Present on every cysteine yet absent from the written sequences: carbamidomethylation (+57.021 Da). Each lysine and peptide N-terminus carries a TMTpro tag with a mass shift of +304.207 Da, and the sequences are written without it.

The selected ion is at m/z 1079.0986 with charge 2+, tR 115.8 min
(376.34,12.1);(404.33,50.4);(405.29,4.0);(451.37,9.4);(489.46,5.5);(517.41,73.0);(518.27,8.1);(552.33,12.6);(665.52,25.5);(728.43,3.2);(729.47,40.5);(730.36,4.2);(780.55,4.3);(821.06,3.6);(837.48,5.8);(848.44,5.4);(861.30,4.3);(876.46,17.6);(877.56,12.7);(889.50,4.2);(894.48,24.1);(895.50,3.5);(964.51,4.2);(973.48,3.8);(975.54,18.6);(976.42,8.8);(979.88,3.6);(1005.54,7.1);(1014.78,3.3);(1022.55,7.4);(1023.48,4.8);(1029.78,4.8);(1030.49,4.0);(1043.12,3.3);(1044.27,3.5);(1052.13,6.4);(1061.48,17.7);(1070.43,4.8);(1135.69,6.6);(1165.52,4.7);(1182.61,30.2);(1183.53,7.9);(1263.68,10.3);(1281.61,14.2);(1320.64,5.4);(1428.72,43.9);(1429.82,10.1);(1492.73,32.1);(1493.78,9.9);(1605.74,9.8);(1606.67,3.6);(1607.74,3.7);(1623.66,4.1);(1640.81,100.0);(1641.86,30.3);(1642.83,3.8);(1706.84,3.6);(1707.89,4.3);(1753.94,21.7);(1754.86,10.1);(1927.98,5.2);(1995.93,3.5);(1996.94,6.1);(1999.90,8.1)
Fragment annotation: 1640.81 (y12); 517.41 (b2); 404.33 (b1); 1428.72 (y10); 729.47 (b4); 1492.73 (b11); 1641.86 (y12 isotope); 1182.61 (y8); 665.52 (y3); 894.48 (y6); 1753.94 (y13); 975.54 (b6); 876.46 (b5); 1281.61 (y9); 877.56 (b5 isotope); 552.33 (y2); 376.34 (a1); 1263.68 (b8); 1754.86 (y13 isotope); 1429.82 (y10 isotope); 1493.78 (b11 isotope); 1605.74 (b12); 451.37 (y1); 976.42 (b6 isotope); 518.27 (b2 isotope); 1183.53 (y8 isotope); 1022.55 (y7); 1005.54 (y7-NH3); 1135.69 (b7); 837.48 (y5); 489.46 (a2); 1320.64 (b9); 848.44 (a5); 1023.48 (y7 isotope); 1165.52 (y8-NH3); 1707.89 (b13 isotope); 780.55 (y4); 730.36 (b4 isotope); 405.29 (b1 isotope); 821.06 (y12²⁺); 1706.84 (b13); 1606.67 (b12 isotope); 895.50 (y6 isotope)
Proposed sequence: VIPDFVCQGGDITK
Estimated probability: 0.99
Mods: only the fixed ones
Molecular formula: C84[13C]14H159N19[15N]4O28S
Theoretical neutral mass: 2156.1797 Da
Bond coverage: 12 of 13
From protein: E3 SUMO-protein ligase RanBP2 (RANBP2, P49792)
Protein positions: 3116-3129
Measured neutral mass: 2156.183 Da

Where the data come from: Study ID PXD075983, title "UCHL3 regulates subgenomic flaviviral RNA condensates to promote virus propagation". This sample is of Homo sapiens origin. Protease: trypsin. How were the spectra acquired? On Q Exactive HF, using CID. Fragment tolerance: 0.5 m/z.